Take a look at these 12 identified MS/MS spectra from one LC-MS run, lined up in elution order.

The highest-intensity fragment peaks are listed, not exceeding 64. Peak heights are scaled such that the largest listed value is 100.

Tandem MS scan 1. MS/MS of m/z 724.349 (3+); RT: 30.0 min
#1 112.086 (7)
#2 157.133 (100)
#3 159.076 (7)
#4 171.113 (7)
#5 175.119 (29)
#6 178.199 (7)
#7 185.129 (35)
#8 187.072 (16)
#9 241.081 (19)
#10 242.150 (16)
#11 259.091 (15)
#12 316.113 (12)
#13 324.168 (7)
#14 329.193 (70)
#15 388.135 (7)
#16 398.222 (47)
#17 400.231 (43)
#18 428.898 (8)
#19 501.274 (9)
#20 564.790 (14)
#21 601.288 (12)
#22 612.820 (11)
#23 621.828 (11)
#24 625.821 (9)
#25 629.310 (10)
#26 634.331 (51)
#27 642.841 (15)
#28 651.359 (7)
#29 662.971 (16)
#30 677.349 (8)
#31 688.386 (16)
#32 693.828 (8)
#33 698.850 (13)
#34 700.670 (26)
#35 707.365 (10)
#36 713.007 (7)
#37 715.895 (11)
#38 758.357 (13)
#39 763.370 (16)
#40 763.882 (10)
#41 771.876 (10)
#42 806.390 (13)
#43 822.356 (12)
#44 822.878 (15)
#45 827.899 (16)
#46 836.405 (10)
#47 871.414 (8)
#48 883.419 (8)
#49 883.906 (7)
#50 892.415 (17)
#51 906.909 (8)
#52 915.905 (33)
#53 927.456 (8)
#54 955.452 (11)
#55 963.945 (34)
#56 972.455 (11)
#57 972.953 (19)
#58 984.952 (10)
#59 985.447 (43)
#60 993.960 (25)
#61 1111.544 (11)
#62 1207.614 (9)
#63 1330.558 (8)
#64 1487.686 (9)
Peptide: ALGEEEEEPSRTGETRPAGR - 90%
Molecular formula: C87H143N29O36
Cleavages seen: 9 of 19
Ions assigned: 112.086 imm(R-NH3); 157.133 a2; 159.076 int TG; 171.113 int LG; 175.119 y1; 185.129 b2; 187.072 int GE; 241.081 int EE-H2O; 242.150 b3; 259.091 int EE; 316.113 int GEE; 329.193 y6++; 388.135 int EEE; 400.231 y4; 634.331 y12-NH3++; 642.841 y12++; 662.971 y18+++; 698.850 y13-NH3++; 700.670 y19+++; 707.365 y13++; 763.370 y14-NH3++; 827.899 y15-NH3++; 836.405 y15++; 892.415 y16-NH3++; 927.456 y9-NH3; 984.952 y18-H2O++; 985.447 y18-NH3++; 993.960 y18++

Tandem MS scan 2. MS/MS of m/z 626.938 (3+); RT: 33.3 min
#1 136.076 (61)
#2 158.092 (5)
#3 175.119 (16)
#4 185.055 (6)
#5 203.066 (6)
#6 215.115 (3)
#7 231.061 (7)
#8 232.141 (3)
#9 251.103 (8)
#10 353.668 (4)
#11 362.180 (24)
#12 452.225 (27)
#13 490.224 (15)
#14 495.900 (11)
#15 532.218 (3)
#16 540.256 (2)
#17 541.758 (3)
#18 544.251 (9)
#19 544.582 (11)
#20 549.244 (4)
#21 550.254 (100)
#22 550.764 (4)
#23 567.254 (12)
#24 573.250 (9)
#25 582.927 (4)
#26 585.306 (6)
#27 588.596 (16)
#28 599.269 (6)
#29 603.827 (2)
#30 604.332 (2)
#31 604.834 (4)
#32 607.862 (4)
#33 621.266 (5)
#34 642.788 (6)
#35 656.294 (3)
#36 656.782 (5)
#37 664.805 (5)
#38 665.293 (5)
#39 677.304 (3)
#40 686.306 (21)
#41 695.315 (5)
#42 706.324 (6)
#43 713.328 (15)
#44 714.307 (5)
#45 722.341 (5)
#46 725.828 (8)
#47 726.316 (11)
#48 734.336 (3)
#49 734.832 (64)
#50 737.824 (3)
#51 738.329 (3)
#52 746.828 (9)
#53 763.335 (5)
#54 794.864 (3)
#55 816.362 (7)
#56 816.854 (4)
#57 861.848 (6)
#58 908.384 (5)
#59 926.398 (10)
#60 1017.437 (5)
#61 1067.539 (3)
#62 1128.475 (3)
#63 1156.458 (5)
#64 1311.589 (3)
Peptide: DDYPSRGYSDRDGYGR - 90%
Molecular formula: C78H111N25O30
Cleavages seen: 9 of 15
Protein match: RNA-binding motif protein, X chromosome (Rbmx, Q9WV02)
Ions assigned: 136.076 imm(Y); 158.092 y1-NH3; 175.119 y1; 203.066 a2; 215.115 y2-NH3; 231.061 b2; 232.141 y2; 251.103 int YS; 353.668 y6-NH3++; 362.180 y6++; 452.225 y4; 495.900 y13+++; 549.244 y5-H2O; 550.254 y14+++; 567.254 y5; 573.250 y10++; 588.596 y15+++; 621.266 p-NH3+++; 642.788 y11-NH3++; 656.782 b11++; 686.306 y12-NH3++; 706.324 y6-NH3; 734.336 y13-H2O++; 734.832 y13-NH3++; 816.362 y14-NH3++; 908.384 y8-NH3; 1128.475 y10-NH3; 1156.458 b10

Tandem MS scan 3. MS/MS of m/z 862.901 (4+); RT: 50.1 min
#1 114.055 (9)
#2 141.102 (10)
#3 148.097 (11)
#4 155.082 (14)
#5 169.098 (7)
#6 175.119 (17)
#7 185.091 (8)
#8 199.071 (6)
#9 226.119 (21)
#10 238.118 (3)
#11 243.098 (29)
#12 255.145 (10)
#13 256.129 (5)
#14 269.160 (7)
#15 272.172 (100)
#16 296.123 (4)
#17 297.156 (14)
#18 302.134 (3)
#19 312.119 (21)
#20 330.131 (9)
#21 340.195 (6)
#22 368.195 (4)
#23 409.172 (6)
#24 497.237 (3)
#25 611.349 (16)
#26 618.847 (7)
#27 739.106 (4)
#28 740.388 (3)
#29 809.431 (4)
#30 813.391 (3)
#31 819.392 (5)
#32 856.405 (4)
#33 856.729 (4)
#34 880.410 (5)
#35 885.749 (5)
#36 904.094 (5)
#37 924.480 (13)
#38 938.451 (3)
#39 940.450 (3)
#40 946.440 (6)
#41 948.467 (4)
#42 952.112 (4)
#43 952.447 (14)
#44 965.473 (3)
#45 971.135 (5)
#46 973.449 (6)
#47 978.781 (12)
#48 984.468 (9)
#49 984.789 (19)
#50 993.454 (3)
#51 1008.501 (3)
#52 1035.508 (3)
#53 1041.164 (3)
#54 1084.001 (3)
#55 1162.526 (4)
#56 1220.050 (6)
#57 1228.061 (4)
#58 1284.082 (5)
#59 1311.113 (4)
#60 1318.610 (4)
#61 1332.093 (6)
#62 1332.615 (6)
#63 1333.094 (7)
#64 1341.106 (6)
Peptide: [+42.0106]-AESPAPGAAAESC[+57.0215]GEEQERGGERRPSEPLEPR - 90%
Molecular formula: C139H222N46O55S
Cleavages seen: 13 of 31
Ions assigned: 114.055 b1; 141.102 int PA-CO; 155.082 int PG; 169.098 int PA; 175.119 y1; 185.091 int SP; 226.119 int APG; 238.118 int SPA-H2O; 243.098 b2; 255.145 y2-NH3; 256.129 int SPA; 272.172 y2; 297.156 int APGA; 302.134 a3; 312.119 b3-H2O; 330.131 b3; 368.195 int PGAAA; 409.172 b4-H2O; 497.237 int PGAAAE; 611.349 y5; 618.847 y10++; 740.388 y6; 885.749 y23+++; 924.480 y8; 952.112 y26+++; 952.447 y26+++ M+1; 984.468 y27+++; 1228.061 y21++; 1284.082 y22-NH3++

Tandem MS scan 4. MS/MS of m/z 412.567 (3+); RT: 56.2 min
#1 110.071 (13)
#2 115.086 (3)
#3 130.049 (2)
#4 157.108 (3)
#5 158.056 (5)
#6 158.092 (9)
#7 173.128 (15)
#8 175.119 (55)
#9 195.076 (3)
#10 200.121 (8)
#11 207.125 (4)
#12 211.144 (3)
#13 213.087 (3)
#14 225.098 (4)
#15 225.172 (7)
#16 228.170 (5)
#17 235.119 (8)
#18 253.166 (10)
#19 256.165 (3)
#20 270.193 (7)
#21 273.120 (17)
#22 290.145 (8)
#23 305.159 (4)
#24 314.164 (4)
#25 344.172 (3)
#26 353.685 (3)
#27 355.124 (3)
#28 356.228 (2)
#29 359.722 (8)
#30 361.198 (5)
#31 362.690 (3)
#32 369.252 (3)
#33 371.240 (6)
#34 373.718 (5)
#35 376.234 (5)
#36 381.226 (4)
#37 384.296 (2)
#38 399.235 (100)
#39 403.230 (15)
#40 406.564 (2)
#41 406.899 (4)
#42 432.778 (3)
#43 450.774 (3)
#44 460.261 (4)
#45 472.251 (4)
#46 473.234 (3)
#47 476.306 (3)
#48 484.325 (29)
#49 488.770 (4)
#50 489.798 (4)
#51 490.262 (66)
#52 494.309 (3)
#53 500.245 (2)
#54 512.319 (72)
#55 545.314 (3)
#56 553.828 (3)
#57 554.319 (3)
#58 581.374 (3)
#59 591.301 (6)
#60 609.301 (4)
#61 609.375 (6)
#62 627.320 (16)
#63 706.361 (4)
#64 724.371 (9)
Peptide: [+42.0106]-SIRLPHSIDR - 99%
Molecular formula: C53H90N18O16
Cleavages seen: 8 of 9
Protein match: Rho guanine nucleotide exchange factor 11 (Arhgef11, Q68FM7)
Ions assigned: 110.071 imm(H); 130.049 b1; 157.108 y1-H2O; 158.092 y1-NH3; 175.119 y1; 200.121 b3++; 207.125 int PH-CO; 211.144 int LP; 225.098 int HS; 235.119 int PH; 270.193 int IR; 273.120 y2-NH3; 290.145 y2; 305.159 y5-H2O++; 314.164 y5++; 353.685 y6-H2O++; 362.690 y6++; 371.240 a3; 373.718 b6++; 381.226 b3-H2O; 399.235 b3; 403.230 y3; 406.564 p-H2O+++; 406.899 p-H2O+++ M+1; 472.251 y4-H2O; 473.234 y4-NH3; 484.325 a4; 488.770 y8-NH3++; 490.262 y4; 494.309 b4-H2O; 512.319 b4; 545.314 y9-NH3++; 553.828 y9++; 581.374 a5; 609.375 b5; 627.320 y5; 706.361 y6-H2O; 724.371 y6

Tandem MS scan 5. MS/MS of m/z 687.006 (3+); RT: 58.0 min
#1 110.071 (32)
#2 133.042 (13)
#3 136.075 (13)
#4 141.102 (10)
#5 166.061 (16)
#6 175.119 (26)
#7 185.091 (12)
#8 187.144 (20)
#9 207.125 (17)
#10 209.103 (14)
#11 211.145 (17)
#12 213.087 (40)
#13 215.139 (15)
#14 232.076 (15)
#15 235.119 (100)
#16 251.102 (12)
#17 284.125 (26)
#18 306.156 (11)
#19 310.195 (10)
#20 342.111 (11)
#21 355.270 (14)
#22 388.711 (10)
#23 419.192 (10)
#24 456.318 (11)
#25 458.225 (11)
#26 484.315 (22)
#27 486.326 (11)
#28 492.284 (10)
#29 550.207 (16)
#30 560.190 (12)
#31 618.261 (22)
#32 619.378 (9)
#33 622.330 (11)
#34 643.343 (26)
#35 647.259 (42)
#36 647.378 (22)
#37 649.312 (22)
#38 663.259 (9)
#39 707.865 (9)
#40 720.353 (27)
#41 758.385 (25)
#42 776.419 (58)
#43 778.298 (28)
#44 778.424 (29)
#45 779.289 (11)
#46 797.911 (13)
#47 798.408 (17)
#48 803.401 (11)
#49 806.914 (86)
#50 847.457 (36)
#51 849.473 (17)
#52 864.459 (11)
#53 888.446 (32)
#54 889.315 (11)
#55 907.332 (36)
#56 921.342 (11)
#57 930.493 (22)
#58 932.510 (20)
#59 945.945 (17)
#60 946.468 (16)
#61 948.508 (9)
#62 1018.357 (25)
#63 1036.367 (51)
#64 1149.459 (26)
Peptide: APDYPTEGAHRLEFSVNR - 99%
Molecular formula: C90H135N27O29
Cleavages seen: 8 of 17
Ions assigned: 110.071 imm(H); 136.075 imm(Y); 141.102 a2; 175.119 y1; 284.125 b3; 622.330 y5; 643.343 y11++; 707.865 y12++; 758.385 y13++; 797.911 y14-H2O++; 798.408 y14-NH3++; 806.914 y14++; 864.459 y7; 888.446 y15++

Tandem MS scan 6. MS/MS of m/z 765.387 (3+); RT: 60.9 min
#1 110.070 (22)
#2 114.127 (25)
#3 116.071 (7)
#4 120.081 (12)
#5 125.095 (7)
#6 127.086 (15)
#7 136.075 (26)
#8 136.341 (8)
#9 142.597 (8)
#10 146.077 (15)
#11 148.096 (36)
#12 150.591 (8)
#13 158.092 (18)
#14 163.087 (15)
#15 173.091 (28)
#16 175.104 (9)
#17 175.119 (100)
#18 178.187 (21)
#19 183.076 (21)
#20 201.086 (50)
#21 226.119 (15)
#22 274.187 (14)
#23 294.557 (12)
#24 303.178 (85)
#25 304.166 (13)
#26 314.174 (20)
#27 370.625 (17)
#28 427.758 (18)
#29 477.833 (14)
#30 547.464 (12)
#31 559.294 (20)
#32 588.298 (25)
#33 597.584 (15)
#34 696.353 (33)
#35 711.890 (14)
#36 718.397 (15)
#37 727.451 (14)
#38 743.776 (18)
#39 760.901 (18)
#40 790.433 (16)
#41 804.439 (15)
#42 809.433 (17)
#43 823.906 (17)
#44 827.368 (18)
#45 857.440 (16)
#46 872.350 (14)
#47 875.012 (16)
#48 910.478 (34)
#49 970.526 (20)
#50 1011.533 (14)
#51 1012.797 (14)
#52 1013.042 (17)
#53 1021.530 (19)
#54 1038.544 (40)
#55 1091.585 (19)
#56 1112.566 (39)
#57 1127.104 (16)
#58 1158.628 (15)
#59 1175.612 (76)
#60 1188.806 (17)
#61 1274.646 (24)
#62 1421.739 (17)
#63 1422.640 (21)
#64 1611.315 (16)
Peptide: EAIVNSC[+57.0215]VFVHQTLHQANAR - 99%
Molecular formula: C98H156N32O30S
Cleavages seen: 11 of 19
Protein match: Cytoplasmic dynein 1 heavy chain 1 (Dync1h1, Q9JHU4)
Ions assigned: 110.070 imm(H); 120.081 imm(F); 158.092 y1-NH3; 173.091 a2; 175.119 y1; 183.076 b2-H2O; 201.086 b2; 314.174 b3; 559.294 y5; 588.298 y10++; 696.353 y6; 760.901 y13++; 809.433 y7; 910.478 y8; 1021.530 y9-NH3; 1038.544 y9; 1175.612 y10; 1421.739 y12

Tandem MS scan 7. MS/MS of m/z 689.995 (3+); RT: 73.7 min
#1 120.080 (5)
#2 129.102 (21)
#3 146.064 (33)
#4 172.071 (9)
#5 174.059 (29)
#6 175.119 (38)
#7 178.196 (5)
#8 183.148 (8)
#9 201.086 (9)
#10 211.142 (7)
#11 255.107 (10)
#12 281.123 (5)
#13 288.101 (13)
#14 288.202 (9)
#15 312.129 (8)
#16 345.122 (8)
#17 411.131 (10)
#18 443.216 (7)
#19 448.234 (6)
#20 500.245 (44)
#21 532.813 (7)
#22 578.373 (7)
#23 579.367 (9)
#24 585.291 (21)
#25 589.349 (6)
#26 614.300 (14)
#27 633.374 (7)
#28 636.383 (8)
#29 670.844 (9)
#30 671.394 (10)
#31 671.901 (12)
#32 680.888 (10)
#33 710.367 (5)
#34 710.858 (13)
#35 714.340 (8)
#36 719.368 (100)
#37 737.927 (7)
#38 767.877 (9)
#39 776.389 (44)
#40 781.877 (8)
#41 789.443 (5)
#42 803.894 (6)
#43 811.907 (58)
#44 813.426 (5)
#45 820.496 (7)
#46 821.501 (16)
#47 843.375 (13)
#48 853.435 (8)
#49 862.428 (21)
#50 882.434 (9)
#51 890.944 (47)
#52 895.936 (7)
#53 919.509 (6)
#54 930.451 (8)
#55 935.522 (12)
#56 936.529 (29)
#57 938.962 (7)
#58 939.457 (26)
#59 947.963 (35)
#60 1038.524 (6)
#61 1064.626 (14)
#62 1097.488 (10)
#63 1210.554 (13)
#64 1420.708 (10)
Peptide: [+42.0106]-MNGTANPLLDREEHC[+57.0215]LR - 99%
Molecular formula: C84H138N28O29S2
Cleavages seen: 15 of 16
Protein match: ELL-associated factor 1 (Eaf1, Q9D4C5)
Ions assigned: 146.064 a1; 172.071 int NG; 174.059 b1; 175.119 y1; 183.148 int PL-CO; 211.142 int PL; 288.101 b2; 288.202 y2; 345.122 b3; 448.234 y3; 500.245 y7++; 585.291 y4; 614.300 y9++; 670.844 y10++; 710.367 y11-H2O++; 710.858 y11-NH3++; 714.340 y5; 719.368 y11++; 767.877 y12-NH3++; 776.389 y12++; 811.907 y13++; 843.375 y6; 853.435 y14-H2O++; 862.428 y14++; 882.434 y15-NH3++; 890.944 y15++; 938.962 y16-H2O++; 939.457 y16-NH3++; 947.963 y16++; 1097.488 y8-NH3; 1210.554 y9-NH3; 1420.708 y11-NH3

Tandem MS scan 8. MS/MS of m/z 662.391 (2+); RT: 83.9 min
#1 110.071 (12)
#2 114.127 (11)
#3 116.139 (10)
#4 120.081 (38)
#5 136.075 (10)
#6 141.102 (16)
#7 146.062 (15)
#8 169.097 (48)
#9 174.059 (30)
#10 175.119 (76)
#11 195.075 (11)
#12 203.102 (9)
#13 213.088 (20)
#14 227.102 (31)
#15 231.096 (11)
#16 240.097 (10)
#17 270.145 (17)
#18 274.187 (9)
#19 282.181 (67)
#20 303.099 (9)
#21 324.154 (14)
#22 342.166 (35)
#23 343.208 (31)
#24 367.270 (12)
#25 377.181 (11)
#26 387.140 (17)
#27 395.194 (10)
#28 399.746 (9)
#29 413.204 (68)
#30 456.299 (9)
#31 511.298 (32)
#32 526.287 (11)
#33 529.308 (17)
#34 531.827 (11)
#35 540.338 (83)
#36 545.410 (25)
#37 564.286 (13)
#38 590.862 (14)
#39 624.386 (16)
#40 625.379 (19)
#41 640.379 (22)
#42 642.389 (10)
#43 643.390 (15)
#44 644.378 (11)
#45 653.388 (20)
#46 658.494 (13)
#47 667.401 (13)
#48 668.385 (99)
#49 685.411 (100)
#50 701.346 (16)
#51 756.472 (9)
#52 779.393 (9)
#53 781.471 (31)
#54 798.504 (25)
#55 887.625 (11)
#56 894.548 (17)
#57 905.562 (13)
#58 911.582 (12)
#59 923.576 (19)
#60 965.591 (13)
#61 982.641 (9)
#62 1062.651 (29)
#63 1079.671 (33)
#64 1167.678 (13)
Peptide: [+42.0106]-TTPALLPLSGRR - 99%
Molecular formula: C58H102N18O17
Cleavages seen: 7 of 11
Protein match: Mannosyl-oligosaccharide 1,2-alpha-mannosidase IB (Man1a2, P39098)
Ions assigned: 141.102 int PA-CO; 169.097 int PA; 175.119 y1; 227.102 b2-H2O; 270.145 int TPA; 282.181 int PAL; 324.154 b3-H2O; 342.166 b3; 343.208 y6++; 395.194 b4-H2O; 413.204 b4; 511.298 int PLSGR; 526.287 b5; 531.827 y10-NH3++; 540.338 y10++; 590.862 y11++; 653.388 p-H2O++; 667.401 y6-H2O; 668.385 y6-NH3; 685.411 y6; 781.471 y7-NH3; 894.548 y8-NH3; 911.582 y8; 965.591 y9-NH3; 1062.651 y10-NH3; 1079.671 y10

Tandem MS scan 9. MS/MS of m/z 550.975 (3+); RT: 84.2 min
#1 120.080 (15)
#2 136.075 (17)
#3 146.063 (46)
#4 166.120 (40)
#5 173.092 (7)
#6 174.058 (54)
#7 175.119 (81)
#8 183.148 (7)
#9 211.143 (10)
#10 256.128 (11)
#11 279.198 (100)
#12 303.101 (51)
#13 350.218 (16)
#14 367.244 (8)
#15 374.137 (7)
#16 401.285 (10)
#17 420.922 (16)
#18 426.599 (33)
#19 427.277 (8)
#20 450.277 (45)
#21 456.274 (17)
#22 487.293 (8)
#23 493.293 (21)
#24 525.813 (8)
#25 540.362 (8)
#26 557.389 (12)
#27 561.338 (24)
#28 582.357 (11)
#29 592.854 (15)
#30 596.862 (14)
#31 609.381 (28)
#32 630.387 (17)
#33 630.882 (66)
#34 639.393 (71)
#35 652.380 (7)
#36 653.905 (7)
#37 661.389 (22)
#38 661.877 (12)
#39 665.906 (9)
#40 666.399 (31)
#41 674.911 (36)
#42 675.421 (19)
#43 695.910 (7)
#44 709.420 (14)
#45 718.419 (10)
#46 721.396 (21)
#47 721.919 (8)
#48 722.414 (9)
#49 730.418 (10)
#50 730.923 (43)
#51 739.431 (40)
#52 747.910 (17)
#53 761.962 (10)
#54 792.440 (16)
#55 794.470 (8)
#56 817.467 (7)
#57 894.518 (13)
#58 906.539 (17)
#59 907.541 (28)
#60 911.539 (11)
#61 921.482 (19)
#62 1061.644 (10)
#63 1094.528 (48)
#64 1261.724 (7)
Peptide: [+42.0106]-MEAPLRPAADILRR - 90%
Molecular formula: C71H123N23O20S
Cleavages seen: 6 of 13
Protein match: Mitogen-activated protein kinase kinase kinase kinase 5 (Map4k5, Q8BPM2)
Ions assigned: 146.063 a1; 174.058 b1; 175.119 y1; 183.148 int PL-CO; 211.143 int PL; 279.198 y4++; 303.101 b2; 367.244 int PLR; 374.137 b3; 426.599 y11+++; 427.277 y3-NH3; 450.277 y12+++; 456.274 y8++; 493.293 y13+++; 525.813 y9-NH3++; 540.362 y4-NH3; 557.389 y4; 582.357 y10-NH3++; 630.387 y11-H2O++; 630.882 y11-NH3++; 639.393 y11++; 665.906 y12-H2O++; 666.399 y12-NH3++; 674.911 y12++; 730.923 y13-NH3++; 739.431 y13++; 894.518 y8-NH3; 911.539 y8; 1094.528 b10

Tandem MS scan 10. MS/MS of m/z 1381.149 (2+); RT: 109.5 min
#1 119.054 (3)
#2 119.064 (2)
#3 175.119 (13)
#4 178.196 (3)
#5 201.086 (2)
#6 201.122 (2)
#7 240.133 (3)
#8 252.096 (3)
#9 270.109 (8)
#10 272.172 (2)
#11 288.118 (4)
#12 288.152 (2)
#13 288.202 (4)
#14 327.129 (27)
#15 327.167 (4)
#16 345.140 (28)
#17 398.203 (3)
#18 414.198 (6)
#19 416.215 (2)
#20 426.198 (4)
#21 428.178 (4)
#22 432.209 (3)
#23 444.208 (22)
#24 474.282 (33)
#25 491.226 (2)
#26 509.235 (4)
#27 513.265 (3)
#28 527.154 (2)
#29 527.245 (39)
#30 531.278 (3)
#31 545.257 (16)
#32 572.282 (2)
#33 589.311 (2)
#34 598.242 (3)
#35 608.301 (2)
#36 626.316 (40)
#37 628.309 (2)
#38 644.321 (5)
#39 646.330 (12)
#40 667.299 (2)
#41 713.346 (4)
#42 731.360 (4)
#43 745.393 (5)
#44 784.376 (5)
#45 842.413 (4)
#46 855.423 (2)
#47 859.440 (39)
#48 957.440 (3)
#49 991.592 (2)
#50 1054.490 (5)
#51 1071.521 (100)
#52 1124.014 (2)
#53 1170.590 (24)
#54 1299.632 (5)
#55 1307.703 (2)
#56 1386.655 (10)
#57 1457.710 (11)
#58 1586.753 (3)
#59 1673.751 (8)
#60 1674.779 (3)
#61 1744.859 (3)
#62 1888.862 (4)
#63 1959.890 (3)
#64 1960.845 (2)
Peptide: [+42.0106]-ASSGVTVSAAGSASEASEVPDNVGDWLR - 99%
Molecular formula: C115H181N33O46
Cleavages seen: 23 of 27
Protein match: Mitochondrial import receptor subunit TOM6 homolog (Tomm6, Q9CQN3)
Ions assigned: 175.119 y1; 201.086 b2; 201.122 int VT; 270.109 b3-H2O; 288.118 b3; 288.152 int TVS; 288.202 y2; 327.129 b4-H2O; 345.140 b4; 416.215 a5; 426.198 b5-H2O; 444.208 b5; 474.282 y3; 527.245 b6-H2O; 545.257 b6; 572.282 y4-NH3; 589.311 y4; 598.242 int PDNVGD; 626.316 b7-H2O; 628.309 y5-H2O; 644.321 b7; 646.330 y5; 713.346 b8-H2O; 731.360 b8; 745.393 y6; 784.376 b9-H2O; 842.413 y7-NH3; 855.423 b10-H2O; 859.440 y7; 957.440 y8-NH3; 1054.490 y9-NH3; 1071.521 y9; 1170.590 y10; 1299.632 y11; 1386.655 y12; 1457.710 y13; 1586.753 y14; 1673.751 y15; 1888.862 y18; 1959.890 y19

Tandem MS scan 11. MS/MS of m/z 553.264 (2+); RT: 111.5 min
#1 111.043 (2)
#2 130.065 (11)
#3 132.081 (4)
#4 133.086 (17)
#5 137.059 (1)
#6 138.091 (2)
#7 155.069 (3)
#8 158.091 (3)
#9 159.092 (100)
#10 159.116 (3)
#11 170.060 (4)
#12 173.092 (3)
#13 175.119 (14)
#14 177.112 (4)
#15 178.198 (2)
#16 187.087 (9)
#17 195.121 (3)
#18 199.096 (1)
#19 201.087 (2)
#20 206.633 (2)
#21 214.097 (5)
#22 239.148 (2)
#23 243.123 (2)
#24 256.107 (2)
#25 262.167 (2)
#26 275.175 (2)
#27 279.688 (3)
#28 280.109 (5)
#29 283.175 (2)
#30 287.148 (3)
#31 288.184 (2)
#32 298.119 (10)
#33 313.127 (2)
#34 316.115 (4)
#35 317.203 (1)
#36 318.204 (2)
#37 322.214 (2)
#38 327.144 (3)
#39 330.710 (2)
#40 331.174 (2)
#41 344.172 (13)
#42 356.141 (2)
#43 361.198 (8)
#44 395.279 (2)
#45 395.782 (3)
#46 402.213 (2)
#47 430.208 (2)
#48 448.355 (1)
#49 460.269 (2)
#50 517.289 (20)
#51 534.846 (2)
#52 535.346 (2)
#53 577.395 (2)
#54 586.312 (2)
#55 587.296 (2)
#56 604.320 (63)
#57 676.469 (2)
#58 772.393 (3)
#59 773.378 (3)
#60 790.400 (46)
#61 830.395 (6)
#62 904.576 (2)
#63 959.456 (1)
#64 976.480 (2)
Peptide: [+42.0106]-SWWSGVWR - 99%
Molecular formula: C54H68N14O12
Cleavages seen: 7 of 7
Protein match: NADH dehydrogenase [ubiquinone] 1 alpha subcomplex assembly factor 2 (Ndufaf2, Q59J78)
Ions assigned: 158.091 y1-NH3; 159.092 imm(W); 175.119 y1; 298.119 b2-H2O; 344.172 y2-NH3; 361.198 y2; 430.208 int WSGV; 460.269 y3; 517.289 y4; 586.312 y5-H2O; 587.296 y5-NH3; 604.320 y5; 772.393 y6-H2O; 773.378 y6-NH3; 790.400 y6; 959.456 y7-NH3; 976.480 y7

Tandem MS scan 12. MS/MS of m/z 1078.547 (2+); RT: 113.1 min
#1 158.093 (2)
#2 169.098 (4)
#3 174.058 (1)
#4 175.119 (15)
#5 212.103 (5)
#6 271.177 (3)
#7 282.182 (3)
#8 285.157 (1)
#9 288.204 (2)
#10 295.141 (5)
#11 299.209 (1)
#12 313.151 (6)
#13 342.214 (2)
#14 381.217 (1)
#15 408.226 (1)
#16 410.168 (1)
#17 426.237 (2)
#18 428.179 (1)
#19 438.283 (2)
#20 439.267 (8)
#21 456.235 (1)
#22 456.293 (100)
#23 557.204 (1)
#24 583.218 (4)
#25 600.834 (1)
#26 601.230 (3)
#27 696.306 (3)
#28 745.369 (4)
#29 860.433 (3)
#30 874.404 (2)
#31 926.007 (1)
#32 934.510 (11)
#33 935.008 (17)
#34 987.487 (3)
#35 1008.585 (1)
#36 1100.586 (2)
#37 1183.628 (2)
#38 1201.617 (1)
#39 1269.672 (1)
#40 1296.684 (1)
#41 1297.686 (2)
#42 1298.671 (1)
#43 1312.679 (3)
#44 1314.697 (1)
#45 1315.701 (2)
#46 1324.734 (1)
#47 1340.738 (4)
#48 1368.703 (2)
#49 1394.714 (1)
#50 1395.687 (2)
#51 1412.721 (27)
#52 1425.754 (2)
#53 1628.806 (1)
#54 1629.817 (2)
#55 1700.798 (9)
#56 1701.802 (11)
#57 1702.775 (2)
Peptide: [+42.0106]-MDPNTIIEALRGTMDPALR - 90%
Molecular formula: C91H154N26O30S2
Cleavages seen: 8 of 18
Protein match: Importin-7 (Ipo7, Q9EPL8)
Ions assigned: 158.093 y1-NH3; 169.098 int PA; 174.058 b1; 175.119 y1; 212.103 int PN; 271.177 y2-NH3; 282.182 int PAL; 288.204 y2; 295.141 int PNT-H2O; 313.151 int PNT; 342.214 y3-NH3; 426.237 int PNTI; 428.179 int DPNT; 438.283 y4-H2O; 439.267 y4-NH3; 456.293 y4; 583.218 b5-H2O; 600.834 y11++; 601.230 b5; 696.306 b6-H2O; 860.433 y8; 934.510 y17++; 935.008 y17++ M+1; 1183.628 y11-NH3; 1312.679 y12-NH3; 1425.754 y13-NH3; 1700.798 b15; 1701.802 b15 M+1

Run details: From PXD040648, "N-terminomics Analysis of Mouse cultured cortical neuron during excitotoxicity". The analysed material came from Mus musculus. Conditions of this sample: strain: C57BL/6; material: primary cortical neurons (embryonic, 7 days in vitro); medium: neurobasal medium with B27; extract: N-terminal peptide enrichment (TAILS); fraction: fraction 2. Proteins were proteolysed with trypsin. Fragmentation by HCD; spectra measured on LTQ Orbitrap.